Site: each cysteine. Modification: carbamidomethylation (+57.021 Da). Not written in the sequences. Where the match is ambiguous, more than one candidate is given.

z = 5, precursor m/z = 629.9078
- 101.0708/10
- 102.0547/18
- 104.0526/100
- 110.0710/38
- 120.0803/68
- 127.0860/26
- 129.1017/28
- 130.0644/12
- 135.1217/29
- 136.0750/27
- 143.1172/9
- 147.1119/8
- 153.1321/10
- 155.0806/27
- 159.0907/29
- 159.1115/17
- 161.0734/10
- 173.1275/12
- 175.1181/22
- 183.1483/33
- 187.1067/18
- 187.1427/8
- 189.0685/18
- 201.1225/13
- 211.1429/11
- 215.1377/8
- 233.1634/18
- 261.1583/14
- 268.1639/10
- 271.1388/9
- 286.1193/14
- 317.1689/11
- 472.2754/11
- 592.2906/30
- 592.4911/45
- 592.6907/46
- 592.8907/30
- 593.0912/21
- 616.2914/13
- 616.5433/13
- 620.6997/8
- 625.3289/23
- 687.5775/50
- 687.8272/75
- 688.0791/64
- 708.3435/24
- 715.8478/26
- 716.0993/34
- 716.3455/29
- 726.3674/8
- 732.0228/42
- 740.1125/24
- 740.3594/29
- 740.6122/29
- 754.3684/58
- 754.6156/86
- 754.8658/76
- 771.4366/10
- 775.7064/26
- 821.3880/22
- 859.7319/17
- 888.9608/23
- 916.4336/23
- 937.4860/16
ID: MGPLGLDHMASSIERMGQTMERIGSGVER (very likely)
Modifications: none
Calculated mass: 3144.4937 Da
Explained intensity: 32%
Source protein: Heterogeneous nuclear ribonucleoprotein M (HNRNPM, P52272)
Position in protein: 457-485
Organism: Homo sapiens
Observed mass: 3144.503 Da
Residues the ladder does not order: M1-G2, G5-L6, D7-H8, S11-E28
Peak assignments: 175.12 = y_1, 708.34 = y_19^3, 732.02 = y_20^3, 775.71 = y_21^3, 859.73 = y_23^3, 916.43 = y_25^3, 592.29 = y_27^5, 189.07 = b_2, 286.12 = b_3, 821.39 = b_8, 161.07 = a_2, 268.16 = GPL internal, 101.07 = imm(Q), 102.05 = imm(E), 104.05 = imm(M), 110.07 = imm(H), 592.49 = y_27^5 isotope, 592.69 = y_27^5 2nd isotope, 592.89 = y_27^5 3rd isotope

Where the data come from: Origin (species): Homo sapiens. Peptides were generated by digestion with trypsin. Method used for fragmentation: HCD.